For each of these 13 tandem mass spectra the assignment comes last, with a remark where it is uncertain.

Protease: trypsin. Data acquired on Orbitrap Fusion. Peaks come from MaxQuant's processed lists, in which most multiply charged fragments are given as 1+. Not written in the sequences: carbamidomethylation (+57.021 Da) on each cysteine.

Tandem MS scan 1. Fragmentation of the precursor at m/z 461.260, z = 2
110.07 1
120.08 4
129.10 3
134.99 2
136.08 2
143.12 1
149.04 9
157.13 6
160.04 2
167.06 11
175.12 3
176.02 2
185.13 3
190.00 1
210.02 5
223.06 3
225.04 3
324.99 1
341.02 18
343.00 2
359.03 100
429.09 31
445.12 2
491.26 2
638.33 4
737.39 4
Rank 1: AIVFTNTR (0.80); or something else (0.20)
Assigned peaks:
110.07 1 n/a
120.08 4 imm F
129.10 3 n/a
134.99 2 n/a
136.08 2 n/a
143.12 1 n/a
149.04 9 n/a
157.13 6 a2+
160.04 2 n/a
167.06 11 n/a
175.12 3 y1+
176.02 2 n/a
185.13 3 b2+
190.00 1 n/a
210.02 5 n/a
223.06 3 n/a
225.04 3 n/a
324.99 1 n/a
341.02 18 n/a
343.00 2 n/a
359.03 100 n/a
429.09 31 n/a
445.12 2 n/a
491.26 2 y4+
638.33 4 y5+
737.39 4 y6+

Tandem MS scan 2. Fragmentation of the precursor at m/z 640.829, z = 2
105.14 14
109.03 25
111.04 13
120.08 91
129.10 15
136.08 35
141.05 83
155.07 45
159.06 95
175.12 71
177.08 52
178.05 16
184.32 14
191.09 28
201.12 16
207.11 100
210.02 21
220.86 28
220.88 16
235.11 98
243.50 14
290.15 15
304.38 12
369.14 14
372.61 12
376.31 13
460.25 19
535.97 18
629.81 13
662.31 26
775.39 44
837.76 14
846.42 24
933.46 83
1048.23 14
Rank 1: no peptide assigned

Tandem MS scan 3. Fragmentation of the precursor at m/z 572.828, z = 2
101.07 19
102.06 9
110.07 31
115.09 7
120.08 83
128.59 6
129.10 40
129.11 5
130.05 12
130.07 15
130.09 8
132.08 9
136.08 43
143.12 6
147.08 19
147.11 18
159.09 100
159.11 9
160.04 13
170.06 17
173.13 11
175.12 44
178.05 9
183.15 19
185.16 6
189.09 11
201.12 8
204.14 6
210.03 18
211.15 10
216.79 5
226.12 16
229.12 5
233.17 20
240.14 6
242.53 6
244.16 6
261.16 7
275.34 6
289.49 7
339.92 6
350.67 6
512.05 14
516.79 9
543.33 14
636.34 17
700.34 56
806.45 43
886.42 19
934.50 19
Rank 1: no confident match

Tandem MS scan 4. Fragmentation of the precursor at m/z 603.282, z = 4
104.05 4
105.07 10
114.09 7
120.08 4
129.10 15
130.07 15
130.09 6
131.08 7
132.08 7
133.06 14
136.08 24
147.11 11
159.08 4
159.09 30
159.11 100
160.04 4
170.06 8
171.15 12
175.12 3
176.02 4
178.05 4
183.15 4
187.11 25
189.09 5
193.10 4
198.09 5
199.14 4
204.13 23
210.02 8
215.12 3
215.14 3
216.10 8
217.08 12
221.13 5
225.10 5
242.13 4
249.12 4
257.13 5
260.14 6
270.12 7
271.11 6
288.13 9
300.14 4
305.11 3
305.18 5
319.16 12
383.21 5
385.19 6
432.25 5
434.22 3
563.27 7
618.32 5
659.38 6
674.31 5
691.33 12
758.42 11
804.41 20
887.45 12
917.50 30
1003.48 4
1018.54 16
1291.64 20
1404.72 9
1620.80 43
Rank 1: no reliable match

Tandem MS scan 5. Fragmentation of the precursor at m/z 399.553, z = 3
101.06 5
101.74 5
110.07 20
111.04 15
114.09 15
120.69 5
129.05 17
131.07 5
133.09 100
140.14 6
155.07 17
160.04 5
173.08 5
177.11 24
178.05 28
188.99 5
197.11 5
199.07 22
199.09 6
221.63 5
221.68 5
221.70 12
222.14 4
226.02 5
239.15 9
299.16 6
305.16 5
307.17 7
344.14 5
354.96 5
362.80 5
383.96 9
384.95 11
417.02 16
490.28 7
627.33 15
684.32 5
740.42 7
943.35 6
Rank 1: LDDLLHLMAR (0.80); or something else (0.20)
Assigned peaks:
101.06 5 n/a
101.74 5 n/a
110.07 20 imm H
111.04 15 n/a
114.09 15 n/a
120.69 5 n/a
129.05 17 n/a
131.07 5 n/a
133.09 100 n/a
140.14 6 n/a
155.07 17 n/a
160.04 5 n/a
173.08 5 n/a
177.11 24 n/a
178.05 28 n/a
188.99 5 n/a
197.11 5 n/a
199.07 22 n/a
199.09 6 n/a
221.63 5 n/a
221.68 5 n/a
221.70 12 n/a
222.14 4 n/a
226.02 5 n/a
239.15 9 n/a
299.16 6 n/a
305.16 5 n/a
307.17 7 n/a
344.14 5 b3+
354.96 5 n/a
362.80 5 n/a
383.96 9 n/a
384.95 11 n/a
417.02 16 n/a
490.28 7 y4+
627.33 15 y5+
684.32 5 n/a
740.42 7 y6+
943.35 6 n/a

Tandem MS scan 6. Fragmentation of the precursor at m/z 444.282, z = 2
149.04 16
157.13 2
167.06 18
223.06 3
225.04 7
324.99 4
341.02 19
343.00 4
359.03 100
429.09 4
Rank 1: unknown

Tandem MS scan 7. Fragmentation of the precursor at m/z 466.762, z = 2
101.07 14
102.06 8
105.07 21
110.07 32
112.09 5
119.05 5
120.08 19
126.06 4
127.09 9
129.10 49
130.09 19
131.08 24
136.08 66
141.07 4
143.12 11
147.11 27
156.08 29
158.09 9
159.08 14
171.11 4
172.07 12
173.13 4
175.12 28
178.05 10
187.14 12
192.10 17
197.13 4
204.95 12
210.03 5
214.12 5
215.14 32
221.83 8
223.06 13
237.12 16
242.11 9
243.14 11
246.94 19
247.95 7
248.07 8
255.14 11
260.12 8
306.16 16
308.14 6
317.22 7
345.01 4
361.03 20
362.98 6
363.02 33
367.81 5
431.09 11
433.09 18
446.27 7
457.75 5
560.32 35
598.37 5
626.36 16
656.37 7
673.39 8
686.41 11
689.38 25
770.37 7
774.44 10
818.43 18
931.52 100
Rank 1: SATLNATVR (0.90)
Modifications: none
Calculated monoisotopic mass: 931.5087 Da
Matched intensity: 17%
Assigned peaks:
101.07 14 n/a
102.06 8 n/a
105.07 21 n/a
110.07 32 n/a
112.09 5 imm R-NH3
119.05 5 n/a
120.08 19 n/a
126.06 4 n/a
127.09 9 n/a
129.10 49 n/a
130.09 19 n/a
131.08 24 a2+
136.08 66 n/a
141.07 4 b2-H2O+
143.12 11 n/a
147.11 27 n/a
156.08 29 n/a
158.09 9 y1-NH3+
159.08 14 b2+
171.11 4 n/a
172.07 12 n/a
173.13 4 n/a
175.12 28 y1+
178.05 10 n/a
187.14 12 n/a
192.10 17 n/a
197.13 4 n/a
204.95 12 n/a
210.03 5 n/a
214.12 5 n/a
215.14 32 n/a
221.83 8 n/a
223.06 13 n/a
237.12 16 n/a
242.11 9 b3-H2O+
243.14 11 n/a
246.94 19 n/a
247.95 7 n/a
248.07 8 n/a
255.14 11 n/a
260.12 8 b3+
306.16 16 n/a
308.14 6 n/a
317.22 7 n/a
345.01 4 n/a
361.03 20 n/a
362.98 6 n/a
363.02 33 n/a
367.81 5 n/a
431.09 11 n/a
433.09 18 n/a
446.27 7 y4+
457.75 5 n/a
560.32 35 y5+
598.37 5 n/a
626.36 16 n/a
656.37 7 y6-NH3+
673.39 8 y6+
686.41 11 n/a
689.38 25 n/a
770.37 7 n/a
774.44 10 y7+
818.43 18 n/a
931.52 100 n/a

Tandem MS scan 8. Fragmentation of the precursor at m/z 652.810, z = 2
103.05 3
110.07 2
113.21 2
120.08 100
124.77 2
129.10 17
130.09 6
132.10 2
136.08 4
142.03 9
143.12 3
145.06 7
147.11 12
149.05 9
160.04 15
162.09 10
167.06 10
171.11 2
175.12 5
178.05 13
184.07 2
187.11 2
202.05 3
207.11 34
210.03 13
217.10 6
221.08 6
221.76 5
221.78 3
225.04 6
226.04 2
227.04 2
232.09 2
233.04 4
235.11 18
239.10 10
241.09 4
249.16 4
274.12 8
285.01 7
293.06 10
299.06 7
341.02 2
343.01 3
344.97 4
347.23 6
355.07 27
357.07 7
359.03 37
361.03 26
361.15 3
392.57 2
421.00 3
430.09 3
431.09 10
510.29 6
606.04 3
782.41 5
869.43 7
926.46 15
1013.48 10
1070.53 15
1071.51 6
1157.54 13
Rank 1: unidentified

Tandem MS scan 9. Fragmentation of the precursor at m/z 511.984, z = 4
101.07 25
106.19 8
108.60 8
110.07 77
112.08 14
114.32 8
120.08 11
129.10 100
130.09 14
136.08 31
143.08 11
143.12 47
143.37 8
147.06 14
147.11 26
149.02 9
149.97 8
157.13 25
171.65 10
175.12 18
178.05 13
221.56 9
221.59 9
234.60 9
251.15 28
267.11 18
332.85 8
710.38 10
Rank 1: unidentified

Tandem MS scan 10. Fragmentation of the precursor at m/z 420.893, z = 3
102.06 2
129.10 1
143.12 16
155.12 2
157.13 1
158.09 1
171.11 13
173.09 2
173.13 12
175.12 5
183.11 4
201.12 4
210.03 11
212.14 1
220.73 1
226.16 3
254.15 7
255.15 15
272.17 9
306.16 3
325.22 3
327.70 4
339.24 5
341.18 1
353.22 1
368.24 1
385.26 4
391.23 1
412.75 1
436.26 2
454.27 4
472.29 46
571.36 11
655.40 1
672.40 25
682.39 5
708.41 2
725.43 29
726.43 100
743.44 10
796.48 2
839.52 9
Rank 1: [Acetyl]-M[Oxidation]KAEATVIPSR (0.65); or [Acetyl]-M[Oxidation]KAEATVISPR (0.05); or something else (0.30)
The peaks leave doubt about the order of one residue pair.
Assigned peaks (top candidate):
102.06 2 imm E
129.10 1 n/a
143.12 16 n/a
155.12 2 n/a
157.13 1 n/a
158.09 1 y1-NH3+
171.11 13 n/a
173.09 2 n/a
173.13 12 n/a
175.12 5 y1+
183.11 4 n/a
201.12 4 n/a
210.03 11 n/a
212.14 1 n/a
220.73 1 n/a
226.16 3 n/a
254.15 7 b2-CH4SO+
255.15 15 n/a
272.17 9 n/a
306.16 3 n/a
325.22 3 n/a
327.70 4 y6-H2O++
339.24 5 n/a
341.18 1 n/a
353.22 1 n/a
368.24 1 n/a
385.26 4 n/a
391.23 1 n/a
412.75 1 n/a
436.26 2 n/a
454.27 4 n/a
472.29 46 y4+
571.36 11 y5+
655.40 1 n/a
672.40 25 y6+
682.39 5 n/a
708.41 2 n/a
725.43 29 y7-H2O+
726.43 100 n/a
743.44 10 y7+
796.48 2 n/a
839.52 9 n/a

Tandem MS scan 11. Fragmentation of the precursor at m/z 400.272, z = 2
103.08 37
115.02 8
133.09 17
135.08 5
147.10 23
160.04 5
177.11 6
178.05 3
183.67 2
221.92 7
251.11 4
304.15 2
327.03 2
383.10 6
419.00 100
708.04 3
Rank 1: none found

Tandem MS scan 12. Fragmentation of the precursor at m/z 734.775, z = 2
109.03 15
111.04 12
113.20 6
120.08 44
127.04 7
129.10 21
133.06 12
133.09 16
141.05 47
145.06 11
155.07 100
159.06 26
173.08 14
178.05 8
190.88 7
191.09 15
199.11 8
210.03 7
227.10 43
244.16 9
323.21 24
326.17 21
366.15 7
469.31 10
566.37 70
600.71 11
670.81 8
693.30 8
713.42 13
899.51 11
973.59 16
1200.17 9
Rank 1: none found

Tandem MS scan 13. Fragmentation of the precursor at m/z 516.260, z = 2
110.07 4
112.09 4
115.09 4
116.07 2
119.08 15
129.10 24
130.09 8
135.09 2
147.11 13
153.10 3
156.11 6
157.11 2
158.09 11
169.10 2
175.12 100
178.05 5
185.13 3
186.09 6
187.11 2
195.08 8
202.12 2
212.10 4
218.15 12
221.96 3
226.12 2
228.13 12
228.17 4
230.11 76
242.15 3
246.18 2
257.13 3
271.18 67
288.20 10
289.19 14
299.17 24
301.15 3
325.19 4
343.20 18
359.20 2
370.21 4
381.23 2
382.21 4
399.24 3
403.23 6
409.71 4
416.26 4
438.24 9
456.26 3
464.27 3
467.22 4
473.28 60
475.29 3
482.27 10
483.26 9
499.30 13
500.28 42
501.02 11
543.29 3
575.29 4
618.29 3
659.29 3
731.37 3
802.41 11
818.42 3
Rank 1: TQALEEANR (0.40); or something else (0.60)
Assigned peaks:
110.07 4 n/a
112.09 4 imm R-NH3
115.09 4 n/a
116.07 2 n/a
119.08 15 n/a
129.10 24 n/a
130.09 8 n/a
135.09 2 n/a
147.11 13 n/a
153.10 3 n/a
156.11 6 n/a
157.11 2 y1-H2O+
158.09 11 y1-NH3+
169.10 2 n/a
175.12 100 y1+
178.05 5 n/a
185.13 3 n/a
186.09 6 n/a
187.11 2 n/a
195.08 8 n/a
202.12 2 a2+
212.10 4 b2-H2O+
218.15 12 n/a
221.96 3 n/a
226.12 2 n/a
228.13 12 n/a
228.17 4 n/a
230.11 76 b2+
242.15 3 n/a
246.18 2 n/a
257.13 3 n/a
271.18 67 n/a
288.20 10 n/a
289.19 14 n/a
299.17 24 n/a
301.15 3 b3+
325.19 4 n/a
343.20 18 n/a
359.20 2 n/a
370.21 4 n/a
381.23 2 n/a
382.21 4 n/a
399.24 3 n/a
403.23 6 n/a
409.71 4 n/a
416.26 4 n/a
438.24 9 n/a
456.26 3 n/a
464.27 3 n/a
467.22 4 n/a
473.28 60 n/a
475.29 3 n/a
482.27 10 n/a
483.26 9 n/a
499.30 13 n/a
500.28 42 n/a
501.02 11 n/a
543.29 3 b5+
575.29 4 n/a
618.29 3 y5+
659.29 3 n/a
731.37 3 y6+
802.41 11 y7+
818.42 3 n/a